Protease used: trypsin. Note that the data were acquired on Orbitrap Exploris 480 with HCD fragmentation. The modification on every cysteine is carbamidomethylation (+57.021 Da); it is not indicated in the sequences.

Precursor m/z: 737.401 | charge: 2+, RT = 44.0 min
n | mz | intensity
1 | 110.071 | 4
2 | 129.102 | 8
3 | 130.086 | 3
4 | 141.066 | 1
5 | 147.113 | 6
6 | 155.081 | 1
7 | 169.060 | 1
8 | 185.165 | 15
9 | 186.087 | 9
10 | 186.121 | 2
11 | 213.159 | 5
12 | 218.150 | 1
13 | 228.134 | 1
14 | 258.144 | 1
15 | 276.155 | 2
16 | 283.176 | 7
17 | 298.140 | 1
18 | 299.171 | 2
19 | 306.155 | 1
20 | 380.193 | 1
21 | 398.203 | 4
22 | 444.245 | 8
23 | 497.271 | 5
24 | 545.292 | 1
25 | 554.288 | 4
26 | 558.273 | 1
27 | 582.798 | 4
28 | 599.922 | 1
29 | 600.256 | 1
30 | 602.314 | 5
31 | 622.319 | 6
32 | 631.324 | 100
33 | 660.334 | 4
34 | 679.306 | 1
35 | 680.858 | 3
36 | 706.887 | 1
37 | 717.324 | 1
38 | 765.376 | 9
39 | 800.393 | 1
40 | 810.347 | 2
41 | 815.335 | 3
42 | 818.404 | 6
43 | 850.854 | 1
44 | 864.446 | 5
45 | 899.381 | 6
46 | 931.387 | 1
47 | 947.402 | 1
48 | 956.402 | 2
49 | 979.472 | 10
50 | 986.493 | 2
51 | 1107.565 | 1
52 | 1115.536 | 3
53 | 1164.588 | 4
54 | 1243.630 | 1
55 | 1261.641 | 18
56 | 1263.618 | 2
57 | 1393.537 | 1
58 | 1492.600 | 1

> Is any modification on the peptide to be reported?
Negative.

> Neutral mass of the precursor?
Computed: 1472.787 Da. Method: (m/z − 1.00728) × 2.

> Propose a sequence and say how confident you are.
LVPGKDVYGTPAEK
Assignment confidence: very strong, 99%

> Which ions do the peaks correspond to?
129.102 → y1-18
130.086 → y1-17
147.113 → y1
155.081 → PG internal
185.165 → a2
213.159 → b2
258.144 → y2-18
276.155 → y2
283.176 → PGK internal
298.140 → PAE internal
398.203 → PGKD internal
444.245 → y4
497.271 → PGKDV internal
545.292 → y5
554.288 → y10^2
582.798 → y11^2
602.314 → y6
622.319 → y12-18^2
631.324 → y12^2
660.334 → PGKDVY internal
680.858 → y13^2
765.376 → y7
864.446 → y8
979.472 → y9
1107.565 → y10
1164.588 → y11
1243.630 → y12-18
1261.641 → y12
Looks chimeric with: ANINPAHVDSEDHMESNMAK, charge 3, m/z 737.33; its peaks: b2 186.087, y2 218.150, b3 299.171, y6 679.306, y7 810.347, y8 947.402, y12 1393.537, y13 1492.600